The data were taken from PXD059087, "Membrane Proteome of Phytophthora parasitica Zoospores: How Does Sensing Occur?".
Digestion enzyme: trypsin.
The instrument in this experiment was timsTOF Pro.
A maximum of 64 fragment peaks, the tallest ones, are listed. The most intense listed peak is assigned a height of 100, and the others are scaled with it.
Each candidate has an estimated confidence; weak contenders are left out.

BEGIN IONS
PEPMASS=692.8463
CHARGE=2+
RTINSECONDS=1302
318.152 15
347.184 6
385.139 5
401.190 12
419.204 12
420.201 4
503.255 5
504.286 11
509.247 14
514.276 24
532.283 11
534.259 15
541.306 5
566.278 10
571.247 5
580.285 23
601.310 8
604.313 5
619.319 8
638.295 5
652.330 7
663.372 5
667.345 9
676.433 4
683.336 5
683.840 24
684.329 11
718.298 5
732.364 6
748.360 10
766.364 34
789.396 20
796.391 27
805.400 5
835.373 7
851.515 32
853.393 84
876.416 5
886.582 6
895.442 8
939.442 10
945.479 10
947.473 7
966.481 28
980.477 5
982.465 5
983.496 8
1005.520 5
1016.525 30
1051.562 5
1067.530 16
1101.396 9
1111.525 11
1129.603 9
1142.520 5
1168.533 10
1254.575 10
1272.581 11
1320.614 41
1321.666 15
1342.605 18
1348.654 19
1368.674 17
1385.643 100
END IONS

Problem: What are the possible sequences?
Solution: {"LGM(+15.99)TISWATNM(+15.99)K": "90%"}

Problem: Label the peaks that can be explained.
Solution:
  318.152 b3
  401.190 b4-H2O
  419.204 b4
  509.247 y4
  514.276 b5-H2O
  532.283 b5
  534.259 y9++
  580.285 y5
  601.310 b6-H2O
  619.319 b6
  683.840 parent-H2O++
  684.329 parent-NH3++
  748.360 y6-H2O
  766.364 y6
  789.396 y7-CH4SO
  805.400 b7
  835.373 y7-H2O
  853.393 y7
  876.416 b8
  966.481 y8
  1067.530 y9
  1254.575 y11-NH3

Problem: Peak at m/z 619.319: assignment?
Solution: The ion b6 accounts for m/z 619.319: the first 6 residues (LGMTIS), charge 1+.

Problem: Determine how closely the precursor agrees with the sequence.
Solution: Calculated m/z: 692.8336; error: +18.3 ppm.

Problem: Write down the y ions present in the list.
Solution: y4, y5, y6, y7, y8 and y9.

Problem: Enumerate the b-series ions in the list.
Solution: b3, b4, b5, b6, b7 and b8.